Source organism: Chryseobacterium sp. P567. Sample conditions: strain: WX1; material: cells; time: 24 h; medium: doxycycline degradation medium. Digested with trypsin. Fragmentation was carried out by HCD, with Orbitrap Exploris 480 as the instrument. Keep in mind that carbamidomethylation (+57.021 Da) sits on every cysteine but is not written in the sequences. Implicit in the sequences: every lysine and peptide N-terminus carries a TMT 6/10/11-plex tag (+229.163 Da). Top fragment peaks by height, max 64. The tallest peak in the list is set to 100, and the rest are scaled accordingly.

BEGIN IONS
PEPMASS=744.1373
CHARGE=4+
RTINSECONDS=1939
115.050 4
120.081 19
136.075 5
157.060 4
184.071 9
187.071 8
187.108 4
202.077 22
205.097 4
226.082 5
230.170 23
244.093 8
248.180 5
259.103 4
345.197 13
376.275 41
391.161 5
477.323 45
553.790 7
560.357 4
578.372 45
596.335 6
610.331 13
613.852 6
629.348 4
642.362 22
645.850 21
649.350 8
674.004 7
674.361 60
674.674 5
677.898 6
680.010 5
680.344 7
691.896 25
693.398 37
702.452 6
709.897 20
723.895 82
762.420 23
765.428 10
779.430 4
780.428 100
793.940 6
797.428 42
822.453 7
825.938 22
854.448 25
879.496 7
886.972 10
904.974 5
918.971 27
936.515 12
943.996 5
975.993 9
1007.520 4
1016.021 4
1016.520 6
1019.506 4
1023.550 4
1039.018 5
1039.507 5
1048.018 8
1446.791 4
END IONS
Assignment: DKPM[Oxidation]CIAGVFGGENSGVSDTTK
ID confidence: very strong
Elemental formula: C118[13C]12H212N29[15N]3O42S2
Calculated mass: 2972.5192 Da
Share of listed intensity explained: 77%
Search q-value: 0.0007
Source protein: Phenylalanine--tRNA ligase beta subunit (pheT, A0A411DMG8)
Order not shown by the fragments: P3-C5
Ion assignments: 376.275 -> y1; 477.323 -> y2; 578.372 -> y3; 693.398 -> y4; 780.428 -> y5; 879.496 -> y6; 936.515 -> y7; 1023.550 -> y8; 345.197 -> b1; 702.452 -> b2; 553.790 -> b5++; 610.331 -> b6++; 645.850 -> b7++; 674.361 -> b8++; 1446.791 -> b9; 723.895 -> b9++; 797.428 -> b10++; 825.938 -> b11++; 854.448 -> b12++; 918.971 -> b13++; 975.993 -> b14++; 1019.506 -> b15++; 1048.018 -> b16++; 560.357 -> y3-H2O; 762.420 -> y5-H2O; 1039.018 -> b16-H2O++; 1039.507 -> b16-NH3++; 115.050 -> int GG; 187.071 -> int GE; 187.108 -> int VS; 205.097 -> int FG; 226.082 -> int EN-H2O; 244.093 -> int EN; 259.103 -> int NSG; 391.161 -> int FGGE; 120.081 -> imm F; 230.170 -> cleaved tag